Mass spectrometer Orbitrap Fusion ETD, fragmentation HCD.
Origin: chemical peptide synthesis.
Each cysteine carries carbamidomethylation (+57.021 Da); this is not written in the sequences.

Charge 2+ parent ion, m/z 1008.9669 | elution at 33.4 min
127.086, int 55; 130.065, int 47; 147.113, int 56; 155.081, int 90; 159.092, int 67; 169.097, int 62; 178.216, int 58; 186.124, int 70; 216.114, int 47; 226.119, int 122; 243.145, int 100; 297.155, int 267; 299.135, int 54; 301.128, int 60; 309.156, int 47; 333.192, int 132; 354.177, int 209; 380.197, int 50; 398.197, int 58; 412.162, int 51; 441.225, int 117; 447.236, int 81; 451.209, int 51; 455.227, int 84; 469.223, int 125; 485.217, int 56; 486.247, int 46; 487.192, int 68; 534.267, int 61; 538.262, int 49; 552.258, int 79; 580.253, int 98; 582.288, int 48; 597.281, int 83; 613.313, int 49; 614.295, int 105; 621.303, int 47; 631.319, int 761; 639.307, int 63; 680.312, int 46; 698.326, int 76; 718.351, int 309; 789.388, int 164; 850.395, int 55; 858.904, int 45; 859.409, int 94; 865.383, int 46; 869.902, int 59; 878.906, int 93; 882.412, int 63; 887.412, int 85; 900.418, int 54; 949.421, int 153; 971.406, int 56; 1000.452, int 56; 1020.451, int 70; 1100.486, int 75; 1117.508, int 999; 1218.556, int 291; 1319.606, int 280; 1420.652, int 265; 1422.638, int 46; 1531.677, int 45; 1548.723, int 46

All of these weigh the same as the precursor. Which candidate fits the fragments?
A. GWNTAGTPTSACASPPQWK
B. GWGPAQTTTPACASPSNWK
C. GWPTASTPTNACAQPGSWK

GWGPAQTTTPACASPSNWK (B). b and y ions with a match: 3 for A, 21 for B and 3 for C.

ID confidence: almost certain
Assigned peaks: 147.113 = y1+ +K, 333.192 = y2+ +W, 447.236 = y3+ +N, 534.267 = y4+ +S, 631.319 = y5+ +P, 718.351 = y6+ +S, 789.388 = y7+ +A, 949.421 = y8+ +C, 1020.451 = y9+ +A, 1117.508 = y10+ +P, 1218.556 = y11+ +T, 1319.606 = y12+ +T, 1420.652 = y13+ +T, 1548.723 = y14+ +Q, 858.904 = y16++ +PA, 887.412 = y17++ +G, 301.128 = b3+ +GWG, 469.223 = b5+ +PA, 597.281 = b6+ +Q, 698.326 = b7+ +T, 900.418 = b9+ +TT, 613.313 = y5-H2O+, 614.295 = y5-NH3+, 1100.486 = y10-NH3+, 1531.677 = y14-NH3+, 850.395 = y16-NH3++, 878.906 = y17-NH3++, 451.209 = b5-H2O+, 580.253 = b6-NH3+, 680.312 = b7-H2O+, 882.412 = b9-H2O+, 216.114 = a2+, 441.225 = a5+, 1000.452 = precursor-NH3++, 127.086 = int GP-CO, 155.081 = int GP, 169.097 = int PA, 226.119 = int GPA, 297.155 = int PAQ, 299.135 = int PSN, 354.177 = int GPAQ, 398.197 = int PAQT, 485.217 = int PSNW, 487.192 = int PACAS, 159.092 = immonium W